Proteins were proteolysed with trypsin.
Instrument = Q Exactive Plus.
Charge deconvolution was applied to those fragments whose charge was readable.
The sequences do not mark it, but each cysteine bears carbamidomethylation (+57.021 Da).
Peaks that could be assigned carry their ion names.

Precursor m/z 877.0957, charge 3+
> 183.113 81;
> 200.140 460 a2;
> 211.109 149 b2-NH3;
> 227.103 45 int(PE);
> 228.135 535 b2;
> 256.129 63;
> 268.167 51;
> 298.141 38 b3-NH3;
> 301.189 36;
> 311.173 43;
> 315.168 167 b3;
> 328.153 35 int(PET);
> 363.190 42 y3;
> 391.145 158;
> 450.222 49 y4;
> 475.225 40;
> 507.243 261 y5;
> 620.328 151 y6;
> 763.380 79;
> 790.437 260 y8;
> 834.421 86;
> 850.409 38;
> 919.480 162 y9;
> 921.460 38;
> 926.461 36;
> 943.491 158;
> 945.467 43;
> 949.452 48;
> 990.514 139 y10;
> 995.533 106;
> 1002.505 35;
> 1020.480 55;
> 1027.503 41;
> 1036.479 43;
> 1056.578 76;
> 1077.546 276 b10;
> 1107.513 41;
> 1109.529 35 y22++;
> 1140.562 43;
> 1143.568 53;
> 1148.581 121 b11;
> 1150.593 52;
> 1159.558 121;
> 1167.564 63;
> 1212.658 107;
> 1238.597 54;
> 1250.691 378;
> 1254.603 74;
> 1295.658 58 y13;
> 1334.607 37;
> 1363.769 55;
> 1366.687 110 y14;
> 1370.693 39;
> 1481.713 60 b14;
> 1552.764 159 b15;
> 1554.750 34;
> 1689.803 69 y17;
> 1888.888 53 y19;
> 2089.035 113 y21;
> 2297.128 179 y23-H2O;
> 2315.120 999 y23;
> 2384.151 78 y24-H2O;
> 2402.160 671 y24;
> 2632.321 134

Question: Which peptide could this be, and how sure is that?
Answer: NLSPETVAQHADAFASAEGLLGSSEK (99%)